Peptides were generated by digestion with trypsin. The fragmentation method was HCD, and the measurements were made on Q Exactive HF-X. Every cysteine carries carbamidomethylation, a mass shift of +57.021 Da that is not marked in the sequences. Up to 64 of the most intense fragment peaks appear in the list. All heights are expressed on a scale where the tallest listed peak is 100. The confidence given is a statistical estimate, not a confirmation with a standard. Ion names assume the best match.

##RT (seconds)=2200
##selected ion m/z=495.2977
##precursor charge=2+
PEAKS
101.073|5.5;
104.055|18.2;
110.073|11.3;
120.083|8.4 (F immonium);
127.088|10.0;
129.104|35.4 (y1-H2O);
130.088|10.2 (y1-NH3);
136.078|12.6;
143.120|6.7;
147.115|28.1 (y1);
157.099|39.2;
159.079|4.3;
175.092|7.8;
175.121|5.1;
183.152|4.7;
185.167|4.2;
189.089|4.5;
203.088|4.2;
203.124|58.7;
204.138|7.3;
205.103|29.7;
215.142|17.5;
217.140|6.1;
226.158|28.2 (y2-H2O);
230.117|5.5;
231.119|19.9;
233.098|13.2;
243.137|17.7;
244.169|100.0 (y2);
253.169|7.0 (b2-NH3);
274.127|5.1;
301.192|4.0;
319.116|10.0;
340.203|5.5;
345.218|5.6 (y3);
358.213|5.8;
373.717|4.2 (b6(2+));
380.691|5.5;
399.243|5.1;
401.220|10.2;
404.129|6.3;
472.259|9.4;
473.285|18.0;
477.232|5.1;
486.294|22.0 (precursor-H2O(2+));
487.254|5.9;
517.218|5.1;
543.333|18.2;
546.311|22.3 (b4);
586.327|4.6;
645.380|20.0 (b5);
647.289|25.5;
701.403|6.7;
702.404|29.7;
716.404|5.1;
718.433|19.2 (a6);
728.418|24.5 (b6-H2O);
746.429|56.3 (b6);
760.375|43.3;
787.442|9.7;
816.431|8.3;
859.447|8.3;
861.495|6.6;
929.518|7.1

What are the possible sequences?
1) IRFEVTPK (confidence 0.98)

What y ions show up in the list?
y1, y2 and y3.

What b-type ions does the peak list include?
b4, b5 and b6.

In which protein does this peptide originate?
Transcription termination/antitermination protein NusA (nusA, A0AAW8R895, Carnobacterium divergens), residues 93 to 100.